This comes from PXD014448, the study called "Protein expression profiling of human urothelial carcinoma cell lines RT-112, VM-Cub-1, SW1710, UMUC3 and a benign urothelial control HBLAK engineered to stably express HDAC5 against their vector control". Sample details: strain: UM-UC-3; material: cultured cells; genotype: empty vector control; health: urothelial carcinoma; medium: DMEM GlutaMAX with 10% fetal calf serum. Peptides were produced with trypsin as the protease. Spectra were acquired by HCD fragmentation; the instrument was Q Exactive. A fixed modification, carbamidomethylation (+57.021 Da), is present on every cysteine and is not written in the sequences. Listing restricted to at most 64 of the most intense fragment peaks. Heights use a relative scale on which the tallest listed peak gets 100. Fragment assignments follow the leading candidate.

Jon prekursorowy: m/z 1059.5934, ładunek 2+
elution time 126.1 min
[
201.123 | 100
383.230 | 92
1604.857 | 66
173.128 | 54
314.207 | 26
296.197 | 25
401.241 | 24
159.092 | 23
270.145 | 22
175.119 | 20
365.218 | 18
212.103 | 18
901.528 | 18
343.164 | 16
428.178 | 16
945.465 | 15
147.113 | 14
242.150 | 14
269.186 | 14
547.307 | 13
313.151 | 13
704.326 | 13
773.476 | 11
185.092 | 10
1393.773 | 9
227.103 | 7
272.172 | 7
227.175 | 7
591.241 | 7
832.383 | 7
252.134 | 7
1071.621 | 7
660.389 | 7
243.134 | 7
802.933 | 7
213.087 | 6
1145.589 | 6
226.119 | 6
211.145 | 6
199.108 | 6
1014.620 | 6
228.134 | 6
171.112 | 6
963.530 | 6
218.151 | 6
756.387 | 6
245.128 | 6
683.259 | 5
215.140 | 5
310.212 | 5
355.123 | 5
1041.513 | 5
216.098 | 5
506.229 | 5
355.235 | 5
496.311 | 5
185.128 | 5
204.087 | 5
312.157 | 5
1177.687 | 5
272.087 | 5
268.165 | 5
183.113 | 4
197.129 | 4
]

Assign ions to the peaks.
y1: 147.113
a2: 173.128
b2-H2O: 183.113
internal IA: 185.128
b2: 201.123
internal IP: 211.145
internal PN: 212.103
internal EI-CO: 215.140
internal NT: 216.098
y2: 218.151
internal LL: 227.175
internal IQ: 242.150
internal EI: 243.134
b3-H2O: 296.197
internal PNT: 313.151
b3: 314.207
internal IQL: 355.235
b4-H2O: 383.230
b4: 401.241
internal PNTD: 428.178
b5-H2O: 496.311
y5: 547.307
internal PNTDY: 591.241
y6: 660.389
internal PNTDYI: 704.326
y7: 773.476
y14++: 802.933
y8: 901.528
y9: 1014.620
y10: 1177.687
y12: 1393.773
y14: 1604.857

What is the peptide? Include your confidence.
SLLSIPNTDYIQLLSEIAK 99%